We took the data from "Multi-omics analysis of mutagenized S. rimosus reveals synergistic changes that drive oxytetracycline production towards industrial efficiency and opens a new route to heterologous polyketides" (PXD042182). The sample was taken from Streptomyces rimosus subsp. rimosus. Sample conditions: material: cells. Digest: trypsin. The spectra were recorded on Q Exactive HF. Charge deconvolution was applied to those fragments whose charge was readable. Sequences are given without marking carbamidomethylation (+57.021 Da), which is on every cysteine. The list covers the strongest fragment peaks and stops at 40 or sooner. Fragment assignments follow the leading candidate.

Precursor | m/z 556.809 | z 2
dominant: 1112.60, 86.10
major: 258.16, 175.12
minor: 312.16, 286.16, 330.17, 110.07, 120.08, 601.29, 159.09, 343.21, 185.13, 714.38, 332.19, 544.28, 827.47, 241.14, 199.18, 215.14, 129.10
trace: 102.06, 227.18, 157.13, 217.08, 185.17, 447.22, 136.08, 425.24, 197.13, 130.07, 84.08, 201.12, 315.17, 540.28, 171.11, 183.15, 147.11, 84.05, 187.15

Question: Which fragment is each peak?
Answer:
147.11	y1
332.19	y4
447.22	y5
544.28	y6
601.29	y7
714.38	y8
827.47	y9
286.16	b2
129.10	y1-H2O
258.16	a2
84.08	Imm-K-NH3
86.10	Imm-L/I
159.09	Imm-W

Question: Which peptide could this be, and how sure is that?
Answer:
  WVILGPN[Deamidated]GAGK, 0.98

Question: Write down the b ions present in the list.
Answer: b2.